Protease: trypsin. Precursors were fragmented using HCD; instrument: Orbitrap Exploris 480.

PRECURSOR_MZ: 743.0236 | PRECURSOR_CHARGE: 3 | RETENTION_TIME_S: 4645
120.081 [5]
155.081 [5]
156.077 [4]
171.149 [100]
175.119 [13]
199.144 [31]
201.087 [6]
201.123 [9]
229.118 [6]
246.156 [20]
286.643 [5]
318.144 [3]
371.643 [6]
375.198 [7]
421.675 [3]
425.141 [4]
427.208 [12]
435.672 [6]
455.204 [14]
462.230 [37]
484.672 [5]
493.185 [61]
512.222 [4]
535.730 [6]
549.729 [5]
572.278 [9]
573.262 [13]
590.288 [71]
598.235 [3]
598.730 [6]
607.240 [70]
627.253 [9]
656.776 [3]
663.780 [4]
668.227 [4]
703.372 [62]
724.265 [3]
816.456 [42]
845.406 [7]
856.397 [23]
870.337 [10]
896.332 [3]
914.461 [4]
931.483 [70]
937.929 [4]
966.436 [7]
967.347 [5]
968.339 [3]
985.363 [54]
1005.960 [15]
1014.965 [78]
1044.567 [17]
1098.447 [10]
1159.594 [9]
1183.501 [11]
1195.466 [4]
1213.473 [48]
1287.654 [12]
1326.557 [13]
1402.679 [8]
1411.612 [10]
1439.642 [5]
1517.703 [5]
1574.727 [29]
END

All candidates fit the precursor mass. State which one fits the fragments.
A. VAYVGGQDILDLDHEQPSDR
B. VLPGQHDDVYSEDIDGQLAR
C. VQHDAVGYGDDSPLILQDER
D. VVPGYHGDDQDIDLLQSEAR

D; VVPGYHGDDQDIDLLQSEAR. The b and y ions that match come to 1 for A, 2 for B, 1 for C and 21 for D.

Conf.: secure
Matched peaks: 175.119 y1, 246.156 y2, 375.198 y3, 462.230 y4, 590.288 y5, 703.372 y6, 816.456 y7, 931.483 y8, 1044.567 y9, 1159.594 y10, 1287.654 y11, 1402.679 y12, 1517.703 y13, 1574.727 y14, 856.397 y15^2, 937.929 y16^2, 966.436 y17^2, 1014.965 y18^2, 199.144 b2, 1183.501 b11, 1411.612 b13, 572.278 y5-18, 573.262 y5-17, 286.643 y5-18^2, 914.461 y8-17, 1005.960 y18-18^2, 171.149 a2, 155.081 int. PG, 201.087 int. EA, 201.123 int. DI-28, 229.118 int. DI, 318.144 int. PGY, 425.141 int. HGDD, 455.204 int. PGYH, 512.222 int. PGYHG, 627.253 int. PGYHGD